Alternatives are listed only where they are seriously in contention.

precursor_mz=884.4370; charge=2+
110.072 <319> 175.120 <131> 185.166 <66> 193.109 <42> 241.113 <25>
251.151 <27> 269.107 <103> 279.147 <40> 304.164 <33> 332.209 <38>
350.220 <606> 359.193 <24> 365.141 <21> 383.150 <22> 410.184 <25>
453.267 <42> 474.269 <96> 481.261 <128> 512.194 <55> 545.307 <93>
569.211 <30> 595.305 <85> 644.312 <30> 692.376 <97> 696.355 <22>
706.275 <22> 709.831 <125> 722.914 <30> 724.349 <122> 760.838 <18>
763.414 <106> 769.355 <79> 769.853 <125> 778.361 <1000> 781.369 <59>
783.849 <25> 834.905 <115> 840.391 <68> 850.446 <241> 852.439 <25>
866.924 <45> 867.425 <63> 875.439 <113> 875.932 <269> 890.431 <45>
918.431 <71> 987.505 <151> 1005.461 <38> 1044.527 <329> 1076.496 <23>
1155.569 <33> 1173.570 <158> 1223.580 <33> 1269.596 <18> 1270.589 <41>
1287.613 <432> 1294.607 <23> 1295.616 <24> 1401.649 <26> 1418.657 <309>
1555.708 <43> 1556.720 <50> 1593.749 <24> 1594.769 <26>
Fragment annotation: y(1) (175.12); y(2) (304.16); y(4) (474.27); y(5) (545.31); y(6) (692.38); y(7) (763.41); y(8) (850.45); y(9) (987.51); y(10) (1044.53); y(11) (1173.57); y(12) (1287.61); y(12) 2+ (644.31); y(13) (1418.66); y(13) 2+ (709.83); y(14) (1555.71); y(14) 2+ (778.36); y(15) 2+ (834.91); b(3) (350.22); b(4) (481.26); b(5) (595.31); b(6) (724.35); b(7) (781.37); b(8) (918.43); b(9) (1005.46); b(10) (1076.50); b(12) (1294.61); b(15) (1593.75); y(11)-H2O (1155.57); y(12)-H2O (1269.60); y(12)-NH3 (1270.59); y(14)-H2O 2+ (769.36); y(14)-NH3 2+ (769.85); b(3)-H2O (332.21); a(2) (185.17); a(4) (453.27); a(6) (696.36); a(8) (890.43); p-H2O 2+ (875.44); p-NH3 2+ (875.93); int. HM-CO (241.11); int. IH (251.15); int. HM (269.11); int. HMN (383.15); int. HMNE (512.19); immonium H (110.07); b(12) M+1 (1295.62); y(14) M+1 (1556.72)
Sequence: VIHMNEGHSAFAGLER
ID confidence: 0.99
Next best: none
Modifications: none | Chemical formula: C76H118N24O23S | Error: +4.1 ppm | Cleavages seen: 14 of 15 | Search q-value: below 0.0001 | Protein match: glycogen phosphorylase (DVU_2349, Q729K1) | Protein positions: 271-286 | Residues the ladder does not order: G13-L14

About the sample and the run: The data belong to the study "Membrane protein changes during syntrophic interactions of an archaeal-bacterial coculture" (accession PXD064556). Organisms in this study: Nitratidesulfovibrio vulgaris str. Hildenborough and Methanococcus maripaludis S2. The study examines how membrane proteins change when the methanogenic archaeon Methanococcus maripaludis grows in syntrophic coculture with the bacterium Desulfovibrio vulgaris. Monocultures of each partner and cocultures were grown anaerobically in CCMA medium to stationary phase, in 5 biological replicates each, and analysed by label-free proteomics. The sample: material: whole cells; medium: CCMA medium, anaerobic, 37 °C; time: stationary phase. Proteolytic enzyme: trypsin. Precursors were fragmented using HCD; instrument: Orbitrap Exploris 480.